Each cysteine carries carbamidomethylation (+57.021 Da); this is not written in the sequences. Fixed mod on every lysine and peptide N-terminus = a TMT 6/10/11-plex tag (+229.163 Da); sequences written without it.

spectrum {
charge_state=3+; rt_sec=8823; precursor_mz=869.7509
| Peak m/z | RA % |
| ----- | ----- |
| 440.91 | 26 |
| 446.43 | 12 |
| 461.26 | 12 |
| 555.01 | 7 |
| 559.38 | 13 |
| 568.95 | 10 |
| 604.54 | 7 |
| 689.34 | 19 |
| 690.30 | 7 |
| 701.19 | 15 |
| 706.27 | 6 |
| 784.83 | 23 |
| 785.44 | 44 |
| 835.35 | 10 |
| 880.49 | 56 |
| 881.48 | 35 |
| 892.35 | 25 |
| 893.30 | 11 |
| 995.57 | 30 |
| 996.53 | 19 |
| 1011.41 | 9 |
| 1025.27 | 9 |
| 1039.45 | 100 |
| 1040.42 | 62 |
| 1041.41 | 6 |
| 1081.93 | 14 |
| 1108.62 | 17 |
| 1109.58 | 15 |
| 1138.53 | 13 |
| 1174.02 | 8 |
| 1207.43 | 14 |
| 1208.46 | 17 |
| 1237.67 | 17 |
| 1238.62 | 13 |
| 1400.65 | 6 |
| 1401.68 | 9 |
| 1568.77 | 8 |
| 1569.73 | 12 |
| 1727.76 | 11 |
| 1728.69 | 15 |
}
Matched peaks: y(4) at 446.43; y(5) at 559.38; y(8) at 880.49; y(8)++ at 440.91; y(9) at 995.57; y(10) at 1108.62; y(10)++ at 555.01; y(11) at 1237.67; y(12) at 1400.65; y(12)++ at 701.19; y(14) at 1568.77; y(14)++ at 784.83; b(4) at 706.27; b(5) at 835.35; b(6) at 892.35; b(7) at 1039.45; b(8)++ at 568.95; b(9) at 1207.43; b(9)++ at 604.54; b(13) at 1727.76; b(16)++ at 1025.27; b(17)++ at 1081.93; b(19)++ at 1174.02; b(4)-NH3 at 689.34; a(7) at 1011.41; b(4)-NH3 isotope at 690.30; y(8) isotope at 881.48; b(6) isotope at 893.30; y(9) isotope at 996.53; b(7) isotope at 1040.42; y(10) isotope at 1109.58; y(11) isotope at 1238.62
Rank 1: DNSCEGFPAYELDPSHLLASR
Confidence in the match: 0.99
Competing matches: none
Modified residues: only the fixed ones; Theoretical neutral mass: 2606.2274 Da; Explained intensity: 83%; Bond coverage: 13 of 20; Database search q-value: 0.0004; Species: Homo sapiens; Neutral mass: 2606.231 Da; Order not shown by the fragments: D1-C4, P14-H16, L18-A19, S20-R21

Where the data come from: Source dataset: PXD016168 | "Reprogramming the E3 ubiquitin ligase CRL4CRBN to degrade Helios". The sample is from Homo sapiens. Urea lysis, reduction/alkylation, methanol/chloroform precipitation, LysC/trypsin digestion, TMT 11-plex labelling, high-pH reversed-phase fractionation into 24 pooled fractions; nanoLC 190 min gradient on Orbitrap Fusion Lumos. enzyme=trypsin. Acquisition details: instrument Orbitrap Fusion Lumos, fragmentation CID. Expect fragment mass errors of up to 0.5 m/z.